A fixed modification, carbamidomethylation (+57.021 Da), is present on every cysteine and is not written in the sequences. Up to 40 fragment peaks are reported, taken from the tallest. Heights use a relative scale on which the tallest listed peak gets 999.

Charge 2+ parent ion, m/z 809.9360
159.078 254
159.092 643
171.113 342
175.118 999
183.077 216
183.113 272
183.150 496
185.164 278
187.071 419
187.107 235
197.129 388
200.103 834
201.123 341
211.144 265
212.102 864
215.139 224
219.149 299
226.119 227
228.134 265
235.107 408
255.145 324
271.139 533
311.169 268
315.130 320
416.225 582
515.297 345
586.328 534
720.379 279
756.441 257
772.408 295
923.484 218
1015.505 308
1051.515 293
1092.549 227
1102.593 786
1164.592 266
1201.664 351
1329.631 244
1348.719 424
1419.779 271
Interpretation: AQAFVMDDVLLAGLR
Est. probability: 0.90
Modified residues: none
Calculated monoisotopic mass: 1617.8549 Da
Matched intensity: 29%
Bond coverage: 5 of 14
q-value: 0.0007
Protein: Glutamate/aspartate transport protein (ABC superfamily, peri_bind) high affinity periplasmic solute-binding protein (gltI, Q1LEI1)
Residues: 201-215
Species: Cupriavidus metallidurans
Observed mass: 1617.857 Da
Stretches of unproven order: A1-Q2, M6-L14
Peak labels:
159.078 254 ?
159.092 643 ?
171.113 342 ?
175.118 999 y1
183.077 216 b2-NH3
183.113 272 ?
183.150 496 ?
185.164 278 ?
187.071 419 ?
187.107 235 ?
197.129 388 ?
200.103 834 b2
201.123 341 ?
211.144 265 ?
212.102 864 ?
215.139 224 ?
219.149 299 ?
226.119 227 ?
228.134 265 ?
235.107 408 ?
255.145 324 ?
271.139 533 b3
311.169 268 ?
315.130 320 ?
416.225 582 ?
515.297 345 ?
586.328 534 ?
720.379 279 ?
756.441 257 ?
772.408 295 ?
923.484 218 ?
1015.505 308 ?
1051.515 293 ?
1092.549 227 ?
1102.593 786 y10
1164.592 266 ?
1201.664 351 y11
1329.631 244 ?
1348.719 424 y12
1419.779 271 y13

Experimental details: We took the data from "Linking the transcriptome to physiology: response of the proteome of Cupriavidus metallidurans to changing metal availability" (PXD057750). Sampled organism(s): Cupriavidus metallidurans CH34. Experimental condition: medium: Tris-buffered mineral salt medium with sodium gluconate. Proteins were proteolysed with trypsin. Setup: Orbitrap Exploris 480, HCD.